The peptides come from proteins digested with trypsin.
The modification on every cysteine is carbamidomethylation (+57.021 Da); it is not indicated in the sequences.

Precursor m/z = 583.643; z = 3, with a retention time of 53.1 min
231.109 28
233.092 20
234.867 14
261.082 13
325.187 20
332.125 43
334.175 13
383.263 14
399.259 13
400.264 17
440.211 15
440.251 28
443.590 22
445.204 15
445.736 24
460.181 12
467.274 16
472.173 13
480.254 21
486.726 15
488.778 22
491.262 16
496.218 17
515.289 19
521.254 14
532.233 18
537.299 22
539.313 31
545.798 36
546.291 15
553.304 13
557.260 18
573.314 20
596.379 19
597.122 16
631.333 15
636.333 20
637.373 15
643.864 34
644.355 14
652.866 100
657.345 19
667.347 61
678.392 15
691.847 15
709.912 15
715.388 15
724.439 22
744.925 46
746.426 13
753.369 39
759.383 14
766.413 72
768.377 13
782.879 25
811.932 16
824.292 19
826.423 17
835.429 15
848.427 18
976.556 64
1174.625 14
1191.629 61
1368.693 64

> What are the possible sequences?
1. EMALITNPIVNSYKR (98%)

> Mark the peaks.
  553.304 y4
  667.347 y5
  334.175 y5^2
  766.413 y6
  440.251 y7^2
  976.556 y8
  488.778 y8^2
  545.798 y9^2
  1191.629 y10
  652.866 y11^2
  744.925 y13^2
  332.125 b3
  445.204 b4
  643.864 y11-H2O^2
  644.355 y11-NH3^2
  233.092 a2
  325.187 internal-NPI
  399.259 internal-ALIT

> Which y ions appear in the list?
y4, y5, y6, y7, y8, y9, y10, y11 and y13.